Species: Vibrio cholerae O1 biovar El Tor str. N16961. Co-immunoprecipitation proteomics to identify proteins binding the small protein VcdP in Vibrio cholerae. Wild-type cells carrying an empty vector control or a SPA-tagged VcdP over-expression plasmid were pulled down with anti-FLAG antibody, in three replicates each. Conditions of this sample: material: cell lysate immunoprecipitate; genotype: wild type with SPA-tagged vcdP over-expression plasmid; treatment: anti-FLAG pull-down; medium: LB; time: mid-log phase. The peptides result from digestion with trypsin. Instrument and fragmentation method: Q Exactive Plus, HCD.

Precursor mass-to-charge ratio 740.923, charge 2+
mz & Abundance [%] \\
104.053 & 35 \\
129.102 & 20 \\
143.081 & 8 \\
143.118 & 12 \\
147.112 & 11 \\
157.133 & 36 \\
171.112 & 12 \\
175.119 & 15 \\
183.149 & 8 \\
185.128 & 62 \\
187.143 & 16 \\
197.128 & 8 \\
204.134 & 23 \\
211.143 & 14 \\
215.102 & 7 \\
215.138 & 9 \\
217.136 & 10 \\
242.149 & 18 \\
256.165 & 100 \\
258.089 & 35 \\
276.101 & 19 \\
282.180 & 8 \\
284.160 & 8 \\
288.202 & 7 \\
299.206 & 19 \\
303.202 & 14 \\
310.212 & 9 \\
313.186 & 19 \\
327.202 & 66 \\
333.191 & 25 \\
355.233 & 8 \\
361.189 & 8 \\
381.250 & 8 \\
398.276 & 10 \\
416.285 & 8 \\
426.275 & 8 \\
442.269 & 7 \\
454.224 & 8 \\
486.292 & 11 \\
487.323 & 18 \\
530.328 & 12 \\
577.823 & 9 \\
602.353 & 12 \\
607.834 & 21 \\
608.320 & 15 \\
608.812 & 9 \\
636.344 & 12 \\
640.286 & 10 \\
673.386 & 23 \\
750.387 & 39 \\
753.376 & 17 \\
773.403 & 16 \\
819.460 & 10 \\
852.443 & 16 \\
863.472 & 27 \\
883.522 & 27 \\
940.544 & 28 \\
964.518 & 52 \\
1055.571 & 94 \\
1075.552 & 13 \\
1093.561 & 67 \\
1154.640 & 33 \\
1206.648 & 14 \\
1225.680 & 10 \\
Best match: ALAAVN[Deamidated]GPIADALVGK
Confidence in the match: 0.99
Formula: C66H113N17O21
Monoisotopic mass: 1479.8297 Da
Backbone bonds with an ion: 13 of 15
Protein: Enolase (eno, Q9KPC5)
Position in protein: 67-82
Observed mass: 1479.831 Da
Residues the ladder does not order: A1-L2, P8-I9
Matched peaks:
  147.112 y1
  204.134 y2
  303.202 y3
  416.285 y4
  487.323 y5
  602.353 y6
  673.386 y7
  883.522 y9
  442.269 y9++
  940.544 y10
  1055.571 y11
  1154.640 y12
  577.823 y12++
  1225.680 y13
  185.128 b2
  256.165 b3
  327.202 b4
  129.102 y1-H2O
  398.276 y4-H2O
  157.133 a2
  299.206 a4
  143.081 int. AA
  143.118 int. AV-CO
  171.112 int. AV
  183.149 int. PI-CO
  211.143 int. PI
  215.102 int. VN[Deamidated]
  242.149 int. AAV
  282.180 int. PIA
  355.233 int. LAAV